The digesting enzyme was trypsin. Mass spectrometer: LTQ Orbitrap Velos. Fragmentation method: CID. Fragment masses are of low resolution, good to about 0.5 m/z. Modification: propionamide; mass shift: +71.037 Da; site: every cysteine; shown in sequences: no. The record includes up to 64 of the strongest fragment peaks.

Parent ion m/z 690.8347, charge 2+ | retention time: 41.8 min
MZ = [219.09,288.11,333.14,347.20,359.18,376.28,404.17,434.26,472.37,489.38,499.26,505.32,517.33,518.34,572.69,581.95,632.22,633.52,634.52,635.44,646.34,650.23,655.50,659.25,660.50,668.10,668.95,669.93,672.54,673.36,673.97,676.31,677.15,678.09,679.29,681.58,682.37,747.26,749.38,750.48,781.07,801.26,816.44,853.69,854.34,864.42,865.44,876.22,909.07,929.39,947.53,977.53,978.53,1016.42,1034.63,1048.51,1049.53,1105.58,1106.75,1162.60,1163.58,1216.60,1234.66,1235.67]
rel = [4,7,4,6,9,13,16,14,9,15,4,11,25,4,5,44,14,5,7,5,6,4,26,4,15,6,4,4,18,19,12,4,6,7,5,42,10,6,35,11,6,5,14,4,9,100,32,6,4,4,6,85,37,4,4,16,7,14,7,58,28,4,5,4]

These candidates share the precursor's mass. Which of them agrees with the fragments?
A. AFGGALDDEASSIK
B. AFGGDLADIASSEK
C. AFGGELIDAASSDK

A

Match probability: 99%
Ion assignments:
| m/z | ion |
|---|---|
| 347.20 | y3 |
| 434.26 | y4 |
| 505.32 | y5 |
| 749.38 | y7 |
| 864.42 | y8 |
| 977.53 | y9 |
| 1048.51 | y10 |
| 1105.58 | y11 |
| 1162.60 | y12 |
| 581.95 | y12²⁺ |
| 655.50 | y13²⁺ |
| 219.09 | b2 |
| 333.14 | b4 |
| 404.17 | b5 |
| 517.33 | b6 |
| 632.22 | b7 |
| 747.26 | b8 |
| 947.53 | b10 |
| 1234.66 | b13 |
| 499.26 | b6-H2O |
| 929.39 | b10-H2O |
| 1016.42 | b11-H2O |
| 1216.60 | b13-H2O |
| 376.28 | a5 |
| 489.38 | y9²⁺ or a6 |
| 681.58 | p-H2O²⁺ |
| 518.34 | b6 iso1 |
| 750.48 | y7 iso1 |
| 865.44 | y8 iso1 |
| 978.53 | y9 iso1 |
| 1049.53 | y10 iso1 |
| 1106.75 | y11 iso1 |
| 1163.58 | y12 iso1 |
| 1235.67 | b13 iso1 |